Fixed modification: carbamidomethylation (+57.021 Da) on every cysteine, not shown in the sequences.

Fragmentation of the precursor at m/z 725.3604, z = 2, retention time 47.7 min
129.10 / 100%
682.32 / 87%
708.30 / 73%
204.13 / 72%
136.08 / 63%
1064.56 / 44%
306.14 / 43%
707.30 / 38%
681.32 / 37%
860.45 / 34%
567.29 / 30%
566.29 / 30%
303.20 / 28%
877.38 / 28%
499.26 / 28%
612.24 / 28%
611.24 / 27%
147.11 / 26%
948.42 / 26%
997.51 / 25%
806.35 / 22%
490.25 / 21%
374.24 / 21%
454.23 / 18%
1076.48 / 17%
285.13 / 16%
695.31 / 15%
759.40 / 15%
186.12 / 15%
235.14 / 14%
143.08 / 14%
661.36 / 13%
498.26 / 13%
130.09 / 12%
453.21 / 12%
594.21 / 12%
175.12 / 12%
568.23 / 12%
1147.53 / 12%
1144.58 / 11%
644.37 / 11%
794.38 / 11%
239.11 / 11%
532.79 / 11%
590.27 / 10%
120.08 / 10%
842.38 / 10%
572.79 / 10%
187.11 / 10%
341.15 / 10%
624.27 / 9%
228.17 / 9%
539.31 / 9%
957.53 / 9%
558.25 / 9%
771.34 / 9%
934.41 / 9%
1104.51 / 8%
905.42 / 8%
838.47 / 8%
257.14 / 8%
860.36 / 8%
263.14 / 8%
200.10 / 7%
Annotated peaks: {"y1+ +K": 147.11, "y2+ +G": 204.13, "y3+ +V": 303.20, "y4+ +A": 374.24, "y7+ +AAQ": 644.37, "y8+ +D": 759.40, "y9+ +T": 860.45, "y10+ +H": 997.51, "y10++": 499.26, "y11+ +F": 1144.58, "y11++": 572.79, "b1+ +[Carbamyl]-V": 143.08, "b2+ +Y": 306.14, "b3+ +F": 453.21, "b4+ +H": 590.27, "b6+ +TD": 806.35, "b7+ +A": 877.38, "b8+ +A": 948.42, "b9+ +Q": 1076.48, "b10+ +A": 1147.53, "y1-H2O+": 129.10, "y1-NH3+": 130.09, "y2-H2O+": 186.12, "y2-NH3+": 187.11, "y10-H2O++": 490.25, "AQ internal": 200.10, "HT internal": 239.11, "FH-CO internal": 257.14, "FH internal": 285.13, "imm. F": 120.08, "imm. Y": 136.08}
Candidate: [Carbamyl]-VYFHTDAAQAVGK (prob. 0.99)
Modified residues: carbamylation on the N-terminus; Calculated mass: 1448.7048 Da; Mass error: +1.0 ppm; Protein's organism: Homo sapiens; Neutral mass: 1448.706 Da; Order not shown by the fragments: none

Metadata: Material from Homo sapiens was analysed. Sample conditions: clinical group: histologically normal; time: adult; material: CD4+ T cells; extract: basic reversed-phase peptide fractionation; method: basic reversed-phase fractionation, LTQ Orbitrap Elite; fraction: 06. Digestion protease: trypsin. Spectra were acquired by HCD fragmentation.